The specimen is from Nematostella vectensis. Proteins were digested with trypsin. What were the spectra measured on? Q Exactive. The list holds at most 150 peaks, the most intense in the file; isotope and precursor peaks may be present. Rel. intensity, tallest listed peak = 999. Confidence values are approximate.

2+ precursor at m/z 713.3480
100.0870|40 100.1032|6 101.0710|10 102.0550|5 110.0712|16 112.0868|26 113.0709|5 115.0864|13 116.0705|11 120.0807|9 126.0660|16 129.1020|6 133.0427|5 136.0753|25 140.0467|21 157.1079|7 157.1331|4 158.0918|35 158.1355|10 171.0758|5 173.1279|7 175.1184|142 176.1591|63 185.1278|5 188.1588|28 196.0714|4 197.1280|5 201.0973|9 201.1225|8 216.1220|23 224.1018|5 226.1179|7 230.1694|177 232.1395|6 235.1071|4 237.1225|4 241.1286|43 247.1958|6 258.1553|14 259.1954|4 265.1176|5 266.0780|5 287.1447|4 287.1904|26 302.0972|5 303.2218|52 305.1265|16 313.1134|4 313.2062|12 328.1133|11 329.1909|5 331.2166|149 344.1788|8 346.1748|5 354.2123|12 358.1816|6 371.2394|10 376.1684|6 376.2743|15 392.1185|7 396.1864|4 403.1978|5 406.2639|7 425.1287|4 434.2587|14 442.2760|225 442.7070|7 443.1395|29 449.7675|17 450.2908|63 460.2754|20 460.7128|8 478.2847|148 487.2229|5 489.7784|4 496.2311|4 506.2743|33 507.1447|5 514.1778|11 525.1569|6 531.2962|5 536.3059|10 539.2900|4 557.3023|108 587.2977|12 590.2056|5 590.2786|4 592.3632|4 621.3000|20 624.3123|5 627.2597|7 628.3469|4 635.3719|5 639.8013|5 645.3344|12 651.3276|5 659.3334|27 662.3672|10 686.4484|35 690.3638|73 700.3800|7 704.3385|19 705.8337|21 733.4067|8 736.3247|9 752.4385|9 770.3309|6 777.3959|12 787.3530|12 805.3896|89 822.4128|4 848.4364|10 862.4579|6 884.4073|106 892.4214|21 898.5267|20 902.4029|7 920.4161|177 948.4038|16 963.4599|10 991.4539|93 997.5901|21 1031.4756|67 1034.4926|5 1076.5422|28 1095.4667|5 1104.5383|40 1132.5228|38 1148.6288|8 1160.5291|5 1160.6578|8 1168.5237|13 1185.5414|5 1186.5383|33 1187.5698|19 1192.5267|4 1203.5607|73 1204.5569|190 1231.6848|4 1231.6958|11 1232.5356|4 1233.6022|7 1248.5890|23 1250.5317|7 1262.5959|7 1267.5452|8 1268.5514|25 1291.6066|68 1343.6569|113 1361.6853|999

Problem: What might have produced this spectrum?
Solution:
1. [TMT6plex]-TFPDDDALM[Oxidation]R [very strong]

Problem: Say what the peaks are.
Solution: y1 at 175.1184, y4 at 506.2743, y5 at 621.3000, y6 at 736.3247, y8 at 948.4038, y9 at 1095.4667, b1 at 331.2166, b2 at 478.2847, b4 at 690.3638, b5 at 805.3896, b6 at 920.4161, b7 at 991.4539, b8 at 1104.5383, y1-H2O at 157.1079, y1-NH3 at 158.0918, y2-CH4SO at 258.1553, y2-NH3 at 305.1265, y3-CH4SO at 371.2394, y4-CH4SO at 442.2760, y5-CH4SO at 557.3023, y7-CH4SO at 787.3530, y8-CH4SO at 884.4073, y9-CH4SO at 1031.4756, b2-H2O at 460.2754, b6-H2O at 902.4029, b9-CH4SO at 1187.5698, a1 at 303.2218, a2 at 450.2908, a4 at 662.3672, a5 at 777.3959, a6 at 892.4214, a7 at 963.4599, a8 at 1076.5422, parent-H2O^2+ at 704.3385, DDA internal at 302.0972, PDD internal at 328.1133, PDDD internal at 443.1395, PDDDA internal at 514.1778, PDDDAL internal at 627.2597, immonium R-NH3 at 112.0868, immonium F at 120.0807, whole tag at 230.1694

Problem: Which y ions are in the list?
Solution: y1, y4, y5, y6, y8 and y9.

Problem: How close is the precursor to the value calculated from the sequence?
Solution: By calculation the m/z is 713.3477, which means an error of +0.4 ppm.